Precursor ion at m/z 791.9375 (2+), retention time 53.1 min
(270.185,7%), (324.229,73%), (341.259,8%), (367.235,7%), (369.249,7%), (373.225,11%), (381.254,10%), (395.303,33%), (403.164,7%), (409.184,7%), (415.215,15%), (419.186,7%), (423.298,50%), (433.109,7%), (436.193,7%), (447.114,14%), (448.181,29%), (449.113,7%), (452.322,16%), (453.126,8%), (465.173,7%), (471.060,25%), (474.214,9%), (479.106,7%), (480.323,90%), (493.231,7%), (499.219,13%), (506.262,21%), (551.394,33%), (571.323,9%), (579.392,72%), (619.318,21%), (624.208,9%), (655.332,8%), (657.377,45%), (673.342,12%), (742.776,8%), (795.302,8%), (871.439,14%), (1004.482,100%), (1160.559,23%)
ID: PLLVGVPASENPFKD
Confidence: 90%
Molecular formula: C73H115N17O22 | Bond coverage: 5 of 14 | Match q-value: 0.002 | Source protein: Guanine nucleotide-binding protein subunit gamma (Cadr_000025124, A0A5N4CJN5) | Residues: 47-61 | Residues the ladder does not order: P1-L3, P7-N11, P12-D15
Ion assignments:
| m/z | ion |
|---|---|
| 270.185 | internal LVG |
| 324.229 | b3 |
| 369.249 | internal LVGV |
| 373.225 | internal PFK |
| 395.303 | a4 |
| 423.298 | b4 |
| 452.322 | a5 |
| 480.323 | b5 |
| 499.219 | internal PASEN |
| 506.262 | y4 |
| 551.394 | a6 |
| 579.392 | b6 |
| 1004.482 | y9 |
| 1160.559 | y11 |

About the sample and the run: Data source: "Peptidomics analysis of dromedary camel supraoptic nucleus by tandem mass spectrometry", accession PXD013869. This sample is of Camelus dromedarius origin. Experimental condition: run type: fraction series; material: supraoptic nucleus; setting: summer; extract: aqueous 2,5-dihydroxybenzoic acid extract, C18 HPLC fraction. There was no protease digestion in this experiment. The data come from impact HD.